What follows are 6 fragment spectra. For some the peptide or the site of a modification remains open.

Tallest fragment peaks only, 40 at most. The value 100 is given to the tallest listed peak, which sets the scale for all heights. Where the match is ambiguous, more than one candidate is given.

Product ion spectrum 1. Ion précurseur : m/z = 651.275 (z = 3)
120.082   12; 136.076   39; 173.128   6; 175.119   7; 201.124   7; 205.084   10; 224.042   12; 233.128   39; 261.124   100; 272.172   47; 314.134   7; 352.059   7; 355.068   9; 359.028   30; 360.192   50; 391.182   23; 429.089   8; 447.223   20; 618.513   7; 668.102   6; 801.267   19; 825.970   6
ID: no reliable match

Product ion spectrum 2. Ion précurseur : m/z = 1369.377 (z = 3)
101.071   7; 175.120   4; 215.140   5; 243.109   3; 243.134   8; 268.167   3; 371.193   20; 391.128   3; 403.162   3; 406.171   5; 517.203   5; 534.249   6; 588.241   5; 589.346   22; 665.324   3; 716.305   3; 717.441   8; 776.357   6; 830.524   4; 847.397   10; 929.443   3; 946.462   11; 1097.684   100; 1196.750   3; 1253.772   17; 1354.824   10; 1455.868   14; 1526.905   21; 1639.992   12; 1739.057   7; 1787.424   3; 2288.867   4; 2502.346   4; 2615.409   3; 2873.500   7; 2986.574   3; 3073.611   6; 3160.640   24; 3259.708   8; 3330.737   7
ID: LEQYGGQAVSSIEELMETC[+71.0371]DIVIATTGVPGLIKPAFVR (0.90)
Source protein: NAD-dependent malic enzyme 1 (mleA, P54572)
Peak labels:
101.071  immonium Q
175.120  y1
215.140  a2
243.109  GGQ internal
243.134  b2
268.167  PGL internal
371.193  b3
391.128  TC[+71.0371]D internal
403.162  C[+71.0371]DI internal
406.171  QYGG internal
589.346  y5
717.441  y6
776.357  b7
830.524  y7
847.397  b8
929.443  b9-17
946.462  b9
1097.684  y10
1196.750  y11
1253.772  y12
1354.824  y13
1455.868  y14
1526.905  y15
1639.992  y16
1739.057  y17
2502.346  y23
2615.409  y24
2873.500  y26
2986.574  y27
3073.611  y28
3160.640  y29
3259.708  y30
3330.737  y31

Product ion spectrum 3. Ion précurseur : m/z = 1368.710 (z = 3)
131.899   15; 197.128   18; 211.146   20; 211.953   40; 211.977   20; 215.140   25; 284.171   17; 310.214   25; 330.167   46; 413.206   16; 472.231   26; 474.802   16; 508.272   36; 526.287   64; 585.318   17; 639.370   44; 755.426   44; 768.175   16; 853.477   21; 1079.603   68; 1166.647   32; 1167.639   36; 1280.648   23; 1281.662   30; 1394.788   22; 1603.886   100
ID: LTLSELQGGSFTITNGGTFGSLMSTPILNSPQVGILGMHK (0.60); else other (0.40)
Peak labels:
197.128  b2-18
211.146  PI internal
215.140  b2
284.171  y2
310.214  b3-18
330.167  LSE internal
472.231  y4
526.287  b5-18
585.318  y5
639.370  b6-18
755.426  y7
1079.603  y10
1166.647  y11
1603.886  y15

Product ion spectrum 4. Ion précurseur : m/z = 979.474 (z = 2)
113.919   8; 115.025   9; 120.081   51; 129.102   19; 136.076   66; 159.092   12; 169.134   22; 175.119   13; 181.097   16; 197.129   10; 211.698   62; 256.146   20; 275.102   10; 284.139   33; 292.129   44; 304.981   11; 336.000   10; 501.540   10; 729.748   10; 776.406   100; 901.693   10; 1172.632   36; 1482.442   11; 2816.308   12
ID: unassigned

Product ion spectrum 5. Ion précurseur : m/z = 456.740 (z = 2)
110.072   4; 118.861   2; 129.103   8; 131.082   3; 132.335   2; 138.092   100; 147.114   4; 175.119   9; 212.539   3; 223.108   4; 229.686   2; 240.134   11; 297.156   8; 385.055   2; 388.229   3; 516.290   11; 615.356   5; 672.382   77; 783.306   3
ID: none found

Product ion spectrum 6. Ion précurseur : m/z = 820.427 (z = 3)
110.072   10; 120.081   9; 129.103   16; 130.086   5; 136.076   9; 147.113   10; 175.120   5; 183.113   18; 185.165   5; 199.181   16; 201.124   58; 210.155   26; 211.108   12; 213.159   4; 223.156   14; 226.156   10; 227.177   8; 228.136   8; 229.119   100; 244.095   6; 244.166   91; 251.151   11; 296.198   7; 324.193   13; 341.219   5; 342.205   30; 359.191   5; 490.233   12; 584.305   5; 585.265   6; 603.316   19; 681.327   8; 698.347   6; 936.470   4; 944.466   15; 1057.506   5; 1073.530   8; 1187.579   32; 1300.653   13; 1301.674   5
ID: not identified

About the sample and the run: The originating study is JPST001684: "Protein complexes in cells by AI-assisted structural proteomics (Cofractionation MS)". The sample was obtained from Bacillus subtilis subsp. subtilis str. 168. Protein digestion was performed with trypsin. Instrument = Q Exactive.